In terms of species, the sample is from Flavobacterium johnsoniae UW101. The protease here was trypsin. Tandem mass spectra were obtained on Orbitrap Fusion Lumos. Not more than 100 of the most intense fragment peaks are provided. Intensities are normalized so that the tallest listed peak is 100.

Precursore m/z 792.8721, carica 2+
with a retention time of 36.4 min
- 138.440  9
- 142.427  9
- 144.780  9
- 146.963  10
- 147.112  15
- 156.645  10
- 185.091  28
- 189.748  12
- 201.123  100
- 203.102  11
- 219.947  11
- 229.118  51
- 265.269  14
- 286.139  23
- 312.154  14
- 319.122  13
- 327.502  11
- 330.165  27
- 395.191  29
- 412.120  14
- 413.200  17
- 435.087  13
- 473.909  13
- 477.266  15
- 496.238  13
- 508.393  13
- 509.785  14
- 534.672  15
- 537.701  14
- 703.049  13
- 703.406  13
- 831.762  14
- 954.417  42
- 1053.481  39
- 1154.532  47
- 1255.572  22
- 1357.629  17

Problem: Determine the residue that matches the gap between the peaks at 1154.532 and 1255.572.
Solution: The step is 101.040; threonine (T) has residue mass 101.048 and matches it.

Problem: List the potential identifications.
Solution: DITTTVC(cam)WMDSKK (firm)

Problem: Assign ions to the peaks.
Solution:
y1	147.112
internal TT-H2O	185.091
a2	201.123
internal TT	203.102
b2	229.118
b3-H2O	312.154
b3	330.165
b4-H2O	413.200
y4	477.266
y7	954.417
y8	1053.481
y9	1154.532
y10	1255.572